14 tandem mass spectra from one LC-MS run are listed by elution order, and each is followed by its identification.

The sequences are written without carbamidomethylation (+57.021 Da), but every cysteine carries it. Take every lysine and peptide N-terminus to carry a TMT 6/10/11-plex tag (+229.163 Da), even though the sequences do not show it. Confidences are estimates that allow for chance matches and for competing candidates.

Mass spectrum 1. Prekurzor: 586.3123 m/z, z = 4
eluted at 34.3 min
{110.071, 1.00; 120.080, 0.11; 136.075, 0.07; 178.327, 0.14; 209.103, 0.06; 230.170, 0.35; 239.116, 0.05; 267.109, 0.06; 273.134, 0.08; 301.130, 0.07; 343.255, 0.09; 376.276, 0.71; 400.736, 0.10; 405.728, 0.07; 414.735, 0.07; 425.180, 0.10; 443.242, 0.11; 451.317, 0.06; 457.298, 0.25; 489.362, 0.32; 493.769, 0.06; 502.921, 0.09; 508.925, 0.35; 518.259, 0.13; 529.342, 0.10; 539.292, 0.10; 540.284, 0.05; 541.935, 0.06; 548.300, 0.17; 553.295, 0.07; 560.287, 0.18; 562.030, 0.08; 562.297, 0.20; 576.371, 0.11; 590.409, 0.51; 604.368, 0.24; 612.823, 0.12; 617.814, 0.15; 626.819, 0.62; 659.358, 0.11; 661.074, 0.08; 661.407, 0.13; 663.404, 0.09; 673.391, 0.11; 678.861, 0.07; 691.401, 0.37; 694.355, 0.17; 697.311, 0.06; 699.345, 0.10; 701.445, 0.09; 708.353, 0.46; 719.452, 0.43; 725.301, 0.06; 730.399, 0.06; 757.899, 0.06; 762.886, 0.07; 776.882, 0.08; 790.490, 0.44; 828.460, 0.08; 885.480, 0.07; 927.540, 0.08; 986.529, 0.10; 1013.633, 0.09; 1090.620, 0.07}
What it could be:
1) LNFSHGTHEYHAETIK (0.99)
Precursor error: -0.8 ppm | Explained intensity: 78% | Bond coverage: 15 of 15 | Protein: Pyruvate kinase PKM (PKM, P14618) | Taxon: Homo sapiens
Peaks accounted for: 110.07 imm(H), 120.08 imm(F), 136.08 imm(Y), 209.10 int(HA), 230.17 intact tag, 239.12 int(TH), 267.11 int(HE), 273.13 int(YH-CO), 301.13 int(YH), 343.26 b1, 376.28 y1, 405.73 b5-H2O++, 414.74 b5++, 425.18 int(GTHE), 443.24 b6++, 457.30 b2, 489.36 y2, 493.77 b7++, 518.26 b11+++, 541.94 b12+++, 553.30 b8-H2O++, 562.30 b8++, 576.37 a3, 590.41 y3, 604.37 b3, 617.81 b9-H2O++, 626.82 b9++, 663.40 a4, 673.39 b4-H2O, 678.86 y9++, 691.40 b4, 699.35 b10-H2O++, 701.45 y4-H2O, 708.35 b10++, 719.45 y4, 757.90 y11++, 776.88 b11++, 790.49 y5, 828.46 b5, 885.48 b6, 927.54 y6, 986.53 b7, 1090.62 y7

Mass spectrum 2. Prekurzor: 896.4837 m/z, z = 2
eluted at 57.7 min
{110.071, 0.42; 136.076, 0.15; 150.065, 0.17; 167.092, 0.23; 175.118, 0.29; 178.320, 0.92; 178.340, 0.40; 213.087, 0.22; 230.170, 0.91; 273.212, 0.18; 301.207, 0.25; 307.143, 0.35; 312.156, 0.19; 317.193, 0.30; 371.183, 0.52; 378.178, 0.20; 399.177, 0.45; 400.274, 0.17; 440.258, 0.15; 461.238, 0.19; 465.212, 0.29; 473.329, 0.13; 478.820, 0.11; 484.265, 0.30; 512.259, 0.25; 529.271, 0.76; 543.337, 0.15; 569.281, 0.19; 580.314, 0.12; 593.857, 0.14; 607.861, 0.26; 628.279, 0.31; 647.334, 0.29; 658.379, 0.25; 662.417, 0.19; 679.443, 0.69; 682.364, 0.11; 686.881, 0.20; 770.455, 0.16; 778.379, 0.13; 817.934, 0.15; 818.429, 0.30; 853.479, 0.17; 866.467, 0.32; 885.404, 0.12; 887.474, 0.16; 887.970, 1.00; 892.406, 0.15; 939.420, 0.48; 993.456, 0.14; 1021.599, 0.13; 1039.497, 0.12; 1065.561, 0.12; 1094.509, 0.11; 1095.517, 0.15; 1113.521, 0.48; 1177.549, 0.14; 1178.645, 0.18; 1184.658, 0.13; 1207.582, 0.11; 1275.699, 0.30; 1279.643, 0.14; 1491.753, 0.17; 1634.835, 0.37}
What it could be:
1) ACFYNLDKFR (0.99)
Precursor error: -0.8 ppm | Explained intensity: 31% | Bond coverage: 7 of 9 | Protein: Splicing factor 45 (RBM17, Q96I25) | Taxon: Homo sapiens
Peaks accounted for: 136.08 imm(Y), 175.12 y1, 230.17 intact tag, 273.21 a1, 301.21 b1, 461.24 b2, 580.31 a3, 662.42 y3-NH3, 679.44 y3, 885.40 b5, 887.47 precursor-H2O++, 887.97 precursor-NH3++, 1021.60 y6, 1095.52 b7-H2O, 1113.52 b7, 1184.66 y7, 1491.75 y9

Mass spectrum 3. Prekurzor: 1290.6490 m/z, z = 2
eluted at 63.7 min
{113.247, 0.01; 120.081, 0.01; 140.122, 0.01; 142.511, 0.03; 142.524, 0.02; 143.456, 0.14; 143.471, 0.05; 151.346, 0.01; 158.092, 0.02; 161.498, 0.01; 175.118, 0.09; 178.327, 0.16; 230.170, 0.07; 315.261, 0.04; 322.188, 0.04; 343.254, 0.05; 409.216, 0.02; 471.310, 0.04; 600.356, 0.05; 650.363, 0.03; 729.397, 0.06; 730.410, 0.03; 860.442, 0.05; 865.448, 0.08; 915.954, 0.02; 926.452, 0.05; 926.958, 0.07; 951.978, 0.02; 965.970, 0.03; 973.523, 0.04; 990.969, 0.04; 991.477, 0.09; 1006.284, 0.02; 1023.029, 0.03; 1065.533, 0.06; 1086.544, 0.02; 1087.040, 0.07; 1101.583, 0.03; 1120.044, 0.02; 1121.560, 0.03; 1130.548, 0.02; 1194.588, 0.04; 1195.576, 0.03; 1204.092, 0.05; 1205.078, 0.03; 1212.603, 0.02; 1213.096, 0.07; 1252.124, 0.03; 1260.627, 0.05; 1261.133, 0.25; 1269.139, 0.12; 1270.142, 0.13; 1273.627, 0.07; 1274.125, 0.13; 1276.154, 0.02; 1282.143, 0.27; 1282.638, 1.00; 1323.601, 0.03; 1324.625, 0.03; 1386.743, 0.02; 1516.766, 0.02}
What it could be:
1) LQEEMLQREEAENTLQSFR (0.99)
Precursor error: -0.7 ppm | Explained intensity: 32% | Bond coverage: 15 of 18 | Protein: Vimentin (VIM, P08670) | Taxon: Homo sapiens
Peaks accounted for: 120.08 imm(F), 158.09 y1-NH3, 175.12 y1, 230.17 intact tag, 315.26 a1, 322.19 y2, 343.25 b1, 409.22 y3, 471.31 b2, 600.36 b3, 650.36 y5, 729.40 b4, 860.44 b5, 865.45 y7, 926.45 y15++, 926.96 y15++ M+1, 965.97 b14++, 973.52 b6, 990.97 y16++, 1065.53 y9, 1086.54 b16++, 1101.58 b7, 1121.56 b17-NH3++, 1194.59 y10, 1282.14 precursor-NH3++, 1323.60 y11, 1386.74 b9

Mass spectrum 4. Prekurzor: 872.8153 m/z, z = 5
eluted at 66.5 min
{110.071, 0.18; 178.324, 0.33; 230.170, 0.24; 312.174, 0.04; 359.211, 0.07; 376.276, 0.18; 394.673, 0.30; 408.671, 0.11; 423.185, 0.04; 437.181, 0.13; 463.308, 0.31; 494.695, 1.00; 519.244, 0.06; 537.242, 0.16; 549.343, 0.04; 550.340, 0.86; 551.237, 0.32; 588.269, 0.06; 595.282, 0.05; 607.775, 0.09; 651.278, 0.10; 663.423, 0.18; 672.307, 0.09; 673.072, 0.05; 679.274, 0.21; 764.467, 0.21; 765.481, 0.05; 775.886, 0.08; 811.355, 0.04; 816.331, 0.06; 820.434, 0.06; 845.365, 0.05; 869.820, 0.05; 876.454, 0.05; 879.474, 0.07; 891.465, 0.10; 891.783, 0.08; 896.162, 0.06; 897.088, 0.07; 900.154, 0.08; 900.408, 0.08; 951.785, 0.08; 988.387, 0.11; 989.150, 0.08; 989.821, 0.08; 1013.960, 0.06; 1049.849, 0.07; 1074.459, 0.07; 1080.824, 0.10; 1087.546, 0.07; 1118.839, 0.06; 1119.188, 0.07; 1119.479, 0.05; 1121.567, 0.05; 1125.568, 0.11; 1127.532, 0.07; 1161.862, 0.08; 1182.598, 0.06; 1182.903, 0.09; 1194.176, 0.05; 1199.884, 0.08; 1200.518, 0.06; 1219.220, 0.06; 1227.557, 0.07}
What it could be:
1) ECCHGDLLECADDRADLAKYICDNQDTISSK (0.90)
Precursor error: -1.9 ppm | Explained intensity: 56% | Bond coverage: 14 of 30 | Protein: Albumin (ALB, P02769) | Taxon: Bos taurus
Peaks accounted for: 110.07 imm(H), 230.17 intact tag, 359.21 b1, 376.28 y1, 408.67 b4++, 437.18 b5++, 463.31 y2, 494.70 b6++, 519.24 b2, 550.34 y3, 551.24 b7++, 607.78 b8++, 651.28 a3, 663.42 y4, 672.31 b9++, 679.27 b3, 764.47 y5, 816.33 b4, 988.39 b6

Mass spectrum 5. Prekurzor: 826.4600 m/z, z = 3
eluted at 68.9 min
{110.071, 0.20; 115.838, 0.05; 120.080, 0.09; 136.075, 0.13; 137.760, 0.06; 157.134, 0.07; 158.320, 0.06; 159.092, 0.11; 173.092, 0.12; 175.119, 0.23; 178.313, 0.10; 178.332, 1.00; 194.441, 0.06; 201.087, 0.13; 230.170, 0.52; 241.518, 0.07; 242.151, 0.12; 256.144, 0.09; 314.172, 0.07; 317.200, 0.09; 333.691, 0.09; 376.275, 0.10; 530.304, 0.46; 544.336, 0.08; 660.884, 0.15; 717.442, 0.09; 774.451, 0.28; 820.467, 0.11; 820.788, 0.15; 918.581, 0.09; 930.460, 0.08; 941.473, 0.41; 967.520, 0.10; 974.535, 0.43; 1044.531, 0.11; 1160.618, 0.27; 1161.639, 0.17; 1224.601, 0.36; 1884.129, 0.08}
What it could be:
1) SVQSQGFKLNVWDIGGQR (0.90)
Precursor error: -0.4 ppm | Explained intensity: 43% | Bond coverage: 7 of 17 | Protein: ADP-ribosylation factor-like protein 3 (ARL3, P36405) | Taxon: Homo sapiens
Peaks accounted for: 120.08 imm(F), 159.09 imm(W), 175.12 y1, 230.17 intact tag, 317.20 b1, 530.30 y5, 544.34 b3, 660.88 b8++, 717.44 b9++, 774.45 b10++, 820.47 precursor-H2O+++, 820.79 precursor-NH3+++, 967.52 y15++, 974.54 b13++, 1044.53 y9

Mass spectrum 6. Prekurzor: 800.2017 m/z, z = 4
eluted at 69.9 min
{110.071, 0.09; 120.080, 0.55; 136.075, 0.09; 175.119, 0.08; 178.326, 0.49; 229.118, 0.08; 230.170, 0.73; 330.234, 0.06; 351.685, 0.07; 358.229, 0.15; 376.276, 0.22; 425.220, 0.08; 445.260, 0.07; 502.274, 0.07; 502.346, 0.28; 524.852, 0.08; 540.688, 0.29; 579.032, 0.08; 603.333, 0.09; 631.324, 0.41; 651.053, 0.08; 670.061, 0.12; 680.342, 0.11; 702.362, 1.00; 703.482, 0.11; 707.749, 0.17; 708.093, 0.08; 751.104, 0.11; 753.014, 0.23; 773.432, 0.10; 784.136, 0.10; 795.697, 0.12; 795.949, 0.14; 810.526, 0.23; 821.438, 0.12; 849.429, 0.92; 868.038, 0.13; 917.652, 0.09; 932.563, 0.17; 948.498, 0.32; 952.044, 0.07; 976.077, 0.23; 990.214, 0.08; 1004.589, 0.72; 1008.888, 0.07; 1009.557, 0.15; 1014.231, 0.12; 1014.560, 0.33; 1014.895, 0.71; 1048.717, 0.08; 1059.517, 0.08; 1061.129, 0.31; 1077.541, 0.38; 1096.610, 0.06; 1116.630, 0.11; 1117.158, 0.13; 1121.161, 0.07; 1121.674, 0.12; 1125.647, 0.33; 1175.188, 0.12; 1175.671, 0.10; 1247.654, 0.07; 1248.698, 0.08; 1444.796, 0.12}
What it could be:
1) QSGEAFVELGSEDDVKMALKK (0.99)
Precursor error: -1.5 ppm | Explained intensity: 70% | Bond coverage: 17 of 20 | Protein: Heterogeneous nuclear ribonucleoprotein F (HNRNPF, P52597) | Taxon: Homo sapiens
Peaks accounted for: 120.08 imm(F), 229.12 int(VE), 230.17 intact tag, 330.23 a1, 358.23 b1, 376.28 y1, 445.26 b2, 502.35 y7+++, 524.85 y5++, 540.69 y8+++, 579.03 y9+++, 603.33 a4, 631.32 b4, 651.05 y11+++, 670.06 y12+++, 702.36 b5, 703.48 y6++, 707.75 y13+++, 753.01 y7++, 795.70 precursor-H2O++++, 795.95 precursor-NH3++++, 810.53 y8++, 821.44 a6, 849.43 b6, 868.04 y9++, 917.65 y4, 932.56 y10++, 948.50 b7, 976.08 y11++, 1004.59 y12++, 1061.13 y13++, 1077.54 b8, 1125.65 y14++, 1175.19 y15++, 1247.65 b10

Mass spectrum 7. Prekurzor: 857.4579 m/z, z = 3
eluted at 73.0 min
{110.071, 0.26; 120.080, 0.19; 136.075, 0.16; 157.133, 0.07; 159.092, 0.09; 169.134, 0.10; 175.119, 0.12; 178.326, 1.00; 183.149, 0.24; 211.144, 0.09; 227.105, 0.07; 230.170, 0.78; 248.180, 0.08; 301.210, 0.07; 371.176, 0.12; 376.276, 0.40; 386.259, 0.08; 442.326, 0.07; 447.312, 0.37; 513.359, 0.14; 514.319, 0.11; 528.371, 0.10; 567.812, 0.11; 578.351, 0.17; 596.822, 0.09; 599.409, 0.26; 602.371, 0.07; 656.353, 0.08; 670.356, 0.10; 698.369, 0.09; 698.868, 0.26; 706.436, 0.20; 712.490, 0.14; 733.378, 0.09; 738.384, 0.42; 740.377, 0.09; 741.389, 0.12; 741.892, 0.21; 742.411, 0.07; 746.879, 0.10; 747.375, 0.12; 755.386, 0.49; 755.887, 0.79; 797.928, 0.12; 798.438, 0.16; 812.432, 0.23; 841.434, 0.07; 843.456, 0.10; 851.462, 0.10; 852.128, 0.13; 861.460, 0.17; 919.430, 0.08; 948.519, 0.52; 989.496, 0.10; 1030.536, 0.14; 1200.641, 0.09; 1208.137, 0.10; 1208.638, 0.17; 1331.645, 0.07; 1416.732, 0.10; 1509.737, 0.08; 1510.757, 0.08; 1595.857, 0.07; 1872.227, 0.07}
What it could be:
1) IDRYTQQGFGNLPICMAK (0.99)
Precursor error: -1.2 ppm | Explained intensity: 44% | Bond coverage: 9 of 17 | Protein: Monofunctional C1-tetrahydrofolate synthase, mitochondrial (MTHFD1L, Q6UB35) | Taxon: Homo sapiens
Peaks accounted for: 120.08 imm(F), 136.08 imm(Y), 230.17 intact tag, 371.18 int(PIC), 376.28 y1, 447.31 y2, 567.81 b7++, 578.35 y3, 698.37 b10++, 738.38 y4, 746.88 b11-NH3++, 747.38 b11-NH3++ M+1, 755.39 b11++, 755.89 b11++ M+1, 851.46 y5, 861.46 b5-NH3, 948.52 y6

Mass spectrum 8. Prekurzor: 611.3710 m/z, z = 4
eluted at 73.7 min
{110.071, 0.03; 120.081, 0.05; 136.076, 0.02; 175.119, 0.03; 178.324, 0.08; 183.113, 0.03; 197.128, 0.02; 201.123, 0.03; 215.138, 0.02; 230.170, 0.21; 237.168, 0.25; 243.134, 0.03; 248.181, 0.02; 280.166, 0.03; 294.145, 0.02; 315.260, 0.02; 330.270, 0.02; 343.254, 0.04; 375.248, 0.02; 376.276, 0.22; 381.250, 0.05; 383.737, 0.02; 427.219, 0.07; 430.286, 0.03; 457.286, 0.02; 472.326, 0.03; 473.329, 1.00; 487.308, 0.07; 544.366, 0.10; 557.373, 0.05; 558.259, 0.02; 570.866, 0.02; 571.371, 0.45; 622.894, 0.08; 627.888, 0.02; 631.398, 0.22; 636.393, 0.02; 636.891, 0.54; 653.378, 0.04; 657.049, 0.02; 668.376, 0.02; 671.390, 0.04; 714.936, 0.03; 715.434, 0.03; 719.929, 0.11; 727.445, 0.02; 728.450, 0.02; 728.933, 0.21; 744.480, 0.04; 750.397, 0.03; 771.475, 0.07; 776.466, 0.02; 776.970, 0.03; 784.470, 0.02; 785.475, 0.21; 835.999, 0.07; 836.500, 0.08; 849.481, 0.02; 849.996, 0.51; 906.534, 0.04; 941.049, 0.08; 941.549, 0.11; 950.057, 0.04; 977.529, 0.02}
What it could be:
1) LSGPSLKMPSLEISAPK (0.99)
Precursor error: +0.5 ppm | Explained intensity: 82% | Bond coverage: 14 of 16 | Protein: Neuroblast differentiation-associated protein AHNAK (AHNAK, Q09666) | Taxon: Homo sapiens
Peaks accounted for: 183.11 int(SL-H2O), 201.12 int(SL), 215.14 int(LE-CO), 230.17 intact tag, 237.17 y2++, 243.13 int(LE), 315.26 a1, 343.25 b1, 376.28 y1, 427.22 int(PSLE), 430.29 b2, 473.33 y2, 487.31 b3, 544.37 y3, 571.37 b7++, 627.89 b8-H2O++, 631.40 y4, 636.89 b8++, 653.38 b5-H2O, 671.39 b5, 719.93 b10-H2O++, 728.93 b10++, 744.48 y5, 776.47 b11-H2O++, 776.97 b11-H2O++ M+1, 784.47 b6, 785.48 b11++, 850.00 b12++, 906.53 b13++, 941.05 b14-H2O++, 941.55 b14-NH3++, 950.06 b14++

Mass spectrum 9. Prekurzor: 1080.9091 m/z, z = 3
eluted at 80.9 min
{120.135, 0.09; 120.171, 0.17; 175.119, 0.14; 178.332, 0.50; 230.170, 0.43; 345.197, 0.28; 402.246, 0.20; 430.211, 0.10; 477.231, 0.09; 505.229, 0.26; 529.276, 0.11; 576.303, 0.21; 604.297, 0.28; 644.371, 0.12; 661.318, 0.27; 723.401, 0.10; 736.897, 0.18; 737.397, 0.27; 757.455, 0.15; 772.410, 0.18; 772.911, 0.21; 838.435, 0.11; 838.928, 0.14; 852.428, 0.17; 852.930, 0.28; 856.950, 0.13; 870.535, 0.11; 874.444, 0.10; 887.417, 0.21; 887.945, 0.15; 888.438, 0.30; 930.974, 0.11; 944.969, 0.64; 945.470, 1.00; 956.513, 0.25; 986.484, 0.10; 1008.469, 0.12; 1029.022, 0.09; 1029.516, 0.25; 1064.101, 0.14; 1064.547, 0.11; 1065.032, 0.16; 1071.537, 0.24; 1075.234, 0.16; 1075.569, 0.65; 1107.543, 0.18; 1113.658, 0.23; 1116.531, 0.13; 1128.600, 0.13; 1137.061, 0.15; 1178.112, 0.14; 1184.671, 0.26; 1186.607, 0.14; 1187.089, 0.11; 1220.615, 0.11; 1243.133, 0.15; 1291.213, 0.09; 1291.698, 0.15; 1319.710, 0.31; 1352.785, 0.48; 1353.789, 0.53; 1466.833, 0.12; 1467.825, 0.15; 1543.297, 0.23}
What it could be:
1) DCVGPEVEKACANPAAGSVILLENLR (0.99)
Precursor error: +0.2 ppm | Explained intensity: 56% | Bond coverage: 18 of 25 | Protein: Phosphoglycerate kinase 1 (PGK1, P00558) | Taxon: Homo sapiens
Peaks accounted for: 175.12 y1, 230.17 intact tag, 345.20 b1, 402.25 y3, 477.23 a2, 505.23 b2, 576.30 a3, 604.30 b3, 644.37 y5, 661.32 b4, 736.90 b9++, 737.40 b9++ M+1, 757.46 y6, 772.41 b10++, 772.91 b10++ M+1, 852.43 b11++, 852.93 b11++ M+1, 870.54 y7, 887.42 b6, 887.95 b12++, 944.97 b13++, 945.47 b13++ M+1, 986.48 b7, 1029.02 b15++, 1064.55 b16++, 1075.23 precursor-NH3+++, 1113.66 y10, 1352.79 y13, 1353.79 y13 M+1, 1466.83 y14, 1467.83 y14 M+1

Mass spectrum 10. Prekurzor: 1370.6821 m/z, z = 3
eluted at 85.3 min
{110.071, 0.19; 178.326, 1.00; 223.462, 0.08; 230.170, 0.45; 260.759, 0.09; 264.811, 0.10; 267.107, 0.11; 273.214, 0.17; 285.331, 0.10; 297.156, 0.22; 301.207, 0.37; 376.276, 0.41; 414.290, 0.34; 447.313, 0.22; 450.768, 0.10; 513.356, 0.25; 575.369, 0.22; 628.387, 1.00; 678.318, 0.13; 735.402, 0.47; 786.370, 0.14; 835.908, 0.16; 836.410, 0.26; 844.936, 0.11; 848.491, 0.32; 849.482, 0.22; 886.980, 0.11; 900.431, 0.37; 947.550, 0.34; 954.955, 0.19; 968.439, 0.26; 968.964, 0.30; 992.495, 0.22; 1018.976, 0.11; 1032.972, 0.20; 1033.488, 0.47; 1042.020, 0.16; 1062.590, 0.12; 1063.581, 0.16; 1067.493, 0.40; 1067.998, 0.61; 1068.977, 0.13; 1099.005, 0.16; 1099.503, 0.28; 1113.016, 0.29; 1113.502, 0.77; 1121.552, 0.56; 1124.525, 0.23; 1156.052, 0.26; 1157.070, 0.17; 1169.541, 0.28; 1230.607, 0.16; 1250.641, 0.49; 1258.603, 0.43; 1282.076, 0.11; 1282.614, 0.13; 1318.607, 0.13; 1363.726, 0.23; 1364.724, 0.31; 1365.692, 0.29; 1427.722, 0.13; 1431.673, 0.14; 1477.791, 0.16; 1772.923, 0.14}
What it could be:
1) AIVDCGFEHPSEVQHECIPQAILGMDVLCQAK (0.99)
Precursor error: -0.1 ppm | Explained intensity: 54% | Bond coverage: 22 of 31
Peaks accounted for: 110.07 imm(H), 230.17 intact tag, 267.11 int(EH), 273.21 a1, 297.16 int(PQA), 301.21 b1, 376.28 y1, 414.29 b2, 447.31 y2, 513.36 b3, 575.37 y3, 628.39 b4, 678.32 int(PSEVQH), 735.40 y4, 786.37 b12++, 835.91 b13++, 836.41 b13++ M+1, 848.49 y5, 886.98 y14++, 947.55 y6, 992.50 b7, 1032.97 b16++, 1062.59 y7, 1113.02 b17++, 1121.55 b8, 1169.54 b18++, 1230.61 a9, 1250.64 y9, 1258.60 b9, 1282.08 b20++, 1363.73 y10, 1364.72 y10 M+1

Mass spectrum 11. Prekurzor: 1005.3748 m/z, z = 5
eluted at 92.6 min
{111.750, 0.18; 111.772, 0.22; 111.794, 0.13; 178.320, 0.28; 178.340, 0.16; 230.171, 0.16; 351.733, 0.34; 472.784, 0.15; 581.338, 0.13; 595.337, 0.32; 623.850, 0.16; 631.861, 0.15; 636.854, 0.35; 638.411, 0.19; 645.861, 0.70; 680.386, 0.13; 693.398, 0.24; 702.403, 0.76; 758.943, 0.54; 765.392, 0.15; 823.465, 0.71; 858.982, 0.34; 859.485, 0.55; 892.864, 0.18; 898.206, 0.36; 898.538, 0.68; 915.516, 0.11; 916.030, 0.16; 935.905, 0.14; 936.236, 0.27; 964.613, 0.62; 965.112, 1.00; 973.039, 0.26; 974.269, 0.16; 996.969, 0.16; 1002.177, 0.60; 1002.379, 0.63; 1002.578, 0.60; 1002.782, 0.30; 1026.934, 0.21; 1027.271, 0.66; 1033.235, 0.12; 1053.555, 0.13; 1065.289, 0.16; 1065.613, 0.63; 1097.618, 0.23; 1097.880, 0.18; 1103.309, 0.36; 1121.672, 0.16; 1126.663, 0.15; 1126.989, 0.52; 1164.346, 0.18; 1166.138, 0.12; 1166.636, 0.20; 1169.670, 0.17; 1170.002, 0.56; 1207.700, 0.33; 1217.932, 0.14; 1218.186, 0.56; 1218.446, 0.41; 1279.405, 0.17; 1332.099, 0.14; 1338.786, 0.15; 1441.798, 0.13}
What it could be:
1) KDGNASGTTLLEALDCILPPTRPTDKPLRLPLQDVYK (0.90)
Precursor error: -0.5 ppm | Explained intensity: 57% | Bond coverage: 14 of 36
Peaks accounted for: 230.17 intact tag, 351.73 b2++, 472.78 b5++, 595.34 b8++, 636.85 b9-H2O++, 638.41 y3, 645.86 b9++, 693.40 b10-H2O++, 702.40 b10++, 758.94 b11++, 823.47 b12++, 858.98 b13++, 859.49 b13++ M+1, 898.21 y19+++, 898.54 y19+++ M+1, 935.91 y20+++, 936.24 y20+++ M+1, 964.61 y12++, 965.11 y12++ M+1, 973.04 b15++, 1026.93 y22+++, 1027.27 y22+++ M+1, 1065.29 y23+++, 1126.66 y25+++, 1126.99 y25+++ M+1, 1166.14 b18++, 1166.64 b18++ M+1, 1169.67 y26+++, 1170.00 y26+++ M+1

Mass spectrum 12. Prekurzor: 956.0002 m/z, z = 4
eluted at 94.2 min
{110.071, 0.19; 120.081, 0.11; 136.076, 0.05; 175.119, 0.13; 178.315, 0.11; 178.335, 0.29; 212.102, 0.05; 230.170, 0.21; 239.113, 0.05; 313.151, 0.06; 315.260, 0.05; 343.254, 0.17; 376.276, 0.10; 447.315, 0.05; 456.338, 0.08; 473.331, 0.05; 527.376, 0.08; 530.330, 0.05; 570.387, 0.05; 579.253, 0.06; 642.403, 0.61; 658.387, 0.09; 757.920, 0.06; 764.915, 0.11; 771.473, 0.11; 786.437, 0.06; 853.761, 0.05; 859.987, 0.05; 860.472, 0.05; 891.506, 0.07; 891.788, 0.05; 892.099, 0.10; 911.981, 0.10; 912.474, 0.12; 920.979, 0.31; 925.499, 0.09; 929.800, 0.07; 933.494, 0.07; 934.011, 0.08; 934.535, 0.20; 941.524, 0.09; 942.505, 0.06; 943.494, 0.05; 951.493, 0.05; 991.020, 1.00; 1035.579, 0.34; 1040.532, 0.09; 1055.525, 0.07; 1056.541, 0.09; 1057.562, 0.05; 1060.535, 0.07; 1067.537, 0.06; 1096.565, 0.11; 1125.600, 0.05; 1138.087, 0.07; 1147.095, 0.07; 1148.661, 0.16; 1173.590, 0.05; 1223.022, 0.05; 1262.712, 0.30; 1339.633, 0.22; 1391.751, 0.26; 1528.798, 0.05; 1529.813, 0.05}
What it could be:
1) ILADPSDDTKGFFDPNTHENLTYLQLLER (0.99)
Precursor error: -0.2 ppm | Explained intensity: 76% | Bond coverage: 21 of 28 | Protein: Epiplakin (EPPK1, P58107) | Taxon: Homo sapiens
Peaks accounted for: 110.07 imm(H), 120.08 imm(F), 136.08 imm(Y), 175.12 y1, 212.10 int(PN), 230.17 intact tag, 239.11 int(TH), 313.15 int(PNT), 315.26 a1, 343.25 b1, 456.34 b2, 527.38 b3, 530.33 y4, 579.25 int(PNTHE), 642.40 b4, 658.39 y5, 757.92 b10++, 764.92 y12++, 771.47 y6, 786.44 b11++, 853.76 b19+++, 891.79 b20+++, 911.98 y15-H2O++, 912.47 y15-NH3++, 920.98 y15++, 933.49 b13++, 934.54 y7, 941.52 b7, 951.49 precursor-H2O++++, 991.02 b14++, 1035.58 y8, 1056.54 b8, 1060.54 y25+++, 1096.57 b16++, 1138.09 b17-H2O++, 1147.10 b17++, 1148.66 y9, 1262.71 y10, 1391.75 y11, 1528.80 y12, 1529.81 y12 M+1

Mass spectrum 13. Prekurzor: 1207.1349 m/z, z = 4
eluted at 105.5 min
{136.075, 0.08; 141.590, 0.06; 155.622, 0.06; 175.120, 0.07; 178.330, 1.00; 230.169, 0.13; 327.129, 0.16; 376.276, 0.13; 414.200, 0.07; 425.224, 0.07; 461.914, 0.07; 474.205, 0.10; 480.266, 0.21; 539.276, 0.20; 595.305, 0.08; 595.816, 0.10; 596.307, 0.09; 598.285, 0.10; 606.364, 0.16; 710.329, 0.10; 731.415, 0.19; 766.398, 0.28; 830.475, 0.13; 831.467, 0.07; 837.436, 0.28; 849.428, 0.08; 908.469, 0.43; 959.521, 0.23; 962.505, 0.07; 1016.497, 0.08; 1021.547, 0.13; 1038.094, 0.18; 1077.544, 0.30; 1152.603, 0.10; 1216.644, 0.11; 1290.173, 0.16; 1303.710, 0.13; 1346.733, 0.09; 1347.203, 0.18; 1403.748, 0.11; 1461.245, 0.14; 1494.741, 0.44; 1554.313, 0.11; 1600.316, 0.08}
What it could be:
1) SYPGSQLDILIDQGKDDQFLLDGQLLPDNFIAACTEK (0.90)
Precursor error: -0.7 ppm | Explained intensity: 51% | Bond coverage: 16 of 36 | Protein: S-formylglutathione hydrolase (ESD, P10768) | Taxon: Homo sapiens
Peaks accounted for: 136.08 imm(Y), 230.17 intact tag, 327.13 int(PDN), 376.28 y1, 414.20 int(IDQG), 480.27 b2, 598.29 int(PGSQLD), 606.36 y3, 766.40 y4, 837.44 y5, 849.43 b6, 908.47 y6, 962.51 b7, 1021.55 y7, 1077.54 b8, 1152.60 b17++, 1216.64 b18++, 1290.17 b19++, 1303.71 b10, 1346.73 b20++, 1494.74 y11

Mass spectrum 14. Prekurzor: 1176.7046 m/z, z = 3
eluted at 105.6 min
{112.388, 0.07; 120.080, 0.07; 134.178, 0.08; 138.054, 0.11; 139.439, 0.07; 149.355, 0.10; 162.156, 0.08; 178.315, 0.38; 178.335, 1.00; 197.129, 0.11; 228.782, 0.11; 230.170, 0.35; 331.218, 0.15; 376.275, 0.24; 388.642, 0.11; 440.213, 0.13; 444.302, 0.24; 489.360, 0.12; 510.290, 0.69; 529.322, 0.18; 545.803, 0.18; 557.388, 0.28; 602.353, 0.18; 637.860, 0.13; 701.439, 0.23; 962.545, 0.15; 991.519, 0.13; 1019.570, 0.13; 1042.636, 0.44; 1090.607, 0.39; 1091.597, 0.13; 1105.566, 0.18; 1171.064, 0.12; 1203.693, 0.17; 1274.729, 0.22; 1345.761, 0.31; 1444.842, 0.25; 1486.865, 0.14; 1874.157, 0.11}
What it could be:
1) TIIGSFNGALAAVPVQDLGSTVIKEVLK (0.90)
Precursor error: -0.8 ppm | Explained intensity: 48% | Bond coverage: 13 of 27 | Protein: Acetyl-CoA acetyltransferase, cytosolic (ACAT2, Q9BWD1) | Taxon: Homo sapiens
Peaks accounted for: 120.08 imm(F), 197.13 int(VP), 230.17 intact tag, 331.22 b1, 376.28 y1, 440.21 int(PVQD), 444.30 b2, 489.36 y2, 557.39 b3, 701.44 b5, 962.55 b7, 1019.57 b8, 1042.64 y15++, 1090.61 b9, 1203.69 b10, 1274.73 b11, 1345.76 b12, 1444.84 b13

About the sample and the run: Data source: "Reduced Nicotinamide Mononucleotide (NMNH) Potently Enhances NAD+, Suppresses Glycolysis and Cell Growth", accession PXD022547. Taxonomy: Homo sapiens. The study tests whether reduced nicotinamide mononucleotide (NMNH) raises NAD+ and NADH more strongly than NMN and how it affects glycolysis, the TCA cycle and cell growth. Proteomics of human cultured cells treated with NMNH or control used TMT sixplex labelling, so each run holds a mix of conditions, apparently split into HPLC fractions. Sample details: material: cultured cells. Enzyme used for proteolysis: trypsin. Tandem mass spectra were obtained on Orbitrap Fusion Lumos by means of HCD fragmentation.